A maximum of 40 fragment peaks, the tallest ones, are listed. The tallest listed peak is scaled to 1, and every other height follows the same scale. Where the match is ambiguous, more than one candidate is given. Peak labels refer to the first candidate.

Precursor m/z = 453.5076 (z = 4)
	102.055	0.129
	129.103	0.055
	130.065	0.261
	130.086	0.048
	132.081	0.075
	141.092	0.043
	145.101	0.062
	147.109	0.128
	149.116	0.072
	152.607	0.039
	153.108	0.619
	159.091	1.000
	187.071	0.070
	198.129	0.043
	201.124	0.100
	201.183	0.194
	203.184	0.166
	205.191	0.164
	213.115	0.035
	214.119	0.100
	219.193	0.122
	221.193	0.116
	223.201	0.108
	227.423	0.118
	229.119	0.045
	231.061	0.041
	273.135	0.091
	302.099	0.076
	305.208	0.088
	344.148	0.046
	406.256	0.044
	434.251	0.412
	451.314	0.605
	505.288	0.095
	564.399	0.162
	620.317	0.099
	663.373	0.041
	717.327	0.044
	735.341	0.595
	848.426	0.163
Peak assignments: 451.31 -> y1; 564.40 -> y2; 434.25 -> b1; 505.29 -> b2; 620.32 -> b3; 735.34 -> b4; 848.43 -> b5; 717.33 -> b4-H2O; 406.26 -> a1; 187.07 -> int. AD; 201.12 -> int. DI-CO; 214.12 -> int. VN; 229.12 -> int. DI; 231.06 -> int. DD; 102.06 -> E immonium; 159.09 -> W immonium; 305.21 -> cleaved tag
Putative IDs:
- [iTRAQ8plex]-EADDIVNWLK[iTRAQ8plex] - 0.99
Modifications: an iTRAQ 8-plex tag on the N-terminus and an iTRAQ 8-plex tag on K10; Chemical formula: C68[13C]14H131N19[15N]2O24; Precursor mass error: -4.0 ppm; Explained intensity: 58%; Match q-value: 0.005; Precursor neutral mass: 1810.001 Da

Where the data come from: The sample is from Capra hircus. Digestion was done with trypsin. The instrument in this experiment was Q Exactive HF.